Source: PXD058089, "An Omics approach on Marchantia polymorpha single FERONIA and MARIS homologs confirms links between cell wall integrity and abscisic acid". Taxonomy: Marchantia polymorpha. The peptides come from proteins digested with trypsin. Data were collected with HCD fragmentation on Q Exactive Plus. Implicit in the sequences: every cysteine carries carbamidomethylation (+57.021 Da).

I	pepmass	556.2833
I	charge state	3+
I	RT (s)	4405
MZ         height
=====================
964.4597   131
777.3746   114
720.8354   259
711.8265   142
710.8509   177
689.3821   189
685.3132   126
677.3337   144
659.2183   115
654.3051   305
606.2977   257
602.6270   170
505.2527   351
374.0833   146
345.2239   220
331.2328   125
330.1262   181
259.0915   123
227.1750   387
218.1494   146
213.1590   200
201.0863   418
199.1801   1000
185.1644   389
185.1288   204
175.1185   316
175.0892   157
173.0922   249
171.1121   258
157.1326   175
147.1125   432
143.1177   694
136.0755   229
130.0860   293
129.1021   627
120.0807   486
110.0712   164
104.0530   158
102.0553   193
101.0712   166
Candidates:
1. ILAEEFGW[Dioxidation]DKDLAK [0.85]
2. something else [0.15]
Mods: dioxidation on W8
Chemical formula: C76H115N17O25
Bond coverage: 7 of 13
From protein: Tr-type G domain-containing protein (AXG93_1040s1360, A0A176VGF7)
Species: Marchantia polymorpha
Order taken from the database: E4-W8, D9-D11
Ions assigned: y1 at 147.11, y2 at 218.15, y3 at 331.23, y6 at 689.38, y11^2+ at 685.31, y12^2+ at 720.84, y13^2+ at 777.37, b2 at 227.18, y1-18 at 129.10, y1-17 at 130.09, y12-18^2+ at 711.83, a2 at 199.18, internal-AEE at 330.13, Imm-E at 102.06, Imm-F at 120.08